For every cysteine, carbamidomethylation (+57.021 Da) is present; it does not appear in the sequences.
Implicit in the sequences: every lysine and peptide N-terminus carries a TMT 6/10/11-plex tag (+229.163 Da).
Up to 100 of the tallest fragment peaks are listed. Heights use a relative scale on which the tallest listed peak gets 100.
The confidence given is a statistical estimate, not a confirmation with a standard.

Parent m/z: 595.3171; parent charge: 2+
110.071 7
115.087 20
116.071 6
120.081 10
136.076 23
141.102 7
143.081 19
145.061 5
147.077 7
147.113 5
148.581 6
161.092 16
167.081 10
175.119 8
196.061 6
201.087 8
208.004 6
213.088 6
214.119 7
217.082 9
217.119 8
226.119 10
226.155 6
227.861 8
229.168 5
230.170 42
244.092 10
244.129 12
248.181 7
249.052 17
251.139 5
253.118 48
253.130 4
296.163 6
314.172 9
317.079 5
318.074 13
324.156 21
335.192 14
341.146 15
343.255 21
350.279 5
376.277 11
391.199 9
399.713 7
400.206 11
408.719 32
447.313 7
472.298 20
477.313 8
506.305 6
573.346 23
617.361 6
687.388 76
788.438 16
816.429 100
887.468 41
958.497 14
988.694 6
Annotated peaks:
161.092,y2
343.255,b1
472.298,b2
573.346,b3
687.388,b4
816.429,b5
887.468,b6
958.497,b7
143.081,y2-H2O
214.119,y3-H2O
788.438,a5
230.170,tag ion
Best match: IETNEAAAAA
Chance of being right: 0.99
Monoisotopic mass: 1188.6189 Da | Precursor error: +0.6 ppm | Share of listed intensity explained: 45% | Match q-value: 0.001 | From protein: E1 ubiquitin-activating enzyme (Uba1, Q8T0L3) | Residues: 942-951 | Taxon: Drosophila melanogaster | Measured neutral mass: 1188.620 Da | Cleavage: one end was not made by the enzyme

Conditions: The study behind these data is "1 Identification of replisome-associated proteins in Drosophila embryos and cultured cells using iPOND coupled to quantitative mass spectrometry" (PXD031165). Source species: Drosophila melanogaster. The sample: extract: iPOND streptavidin pull-down of EdU-labelled nascent chromatin; multiplexed conditions: EdU pulse and thymidine chase replicates. The proteins were cleaved with trypsin. Fragmentation used: HCD.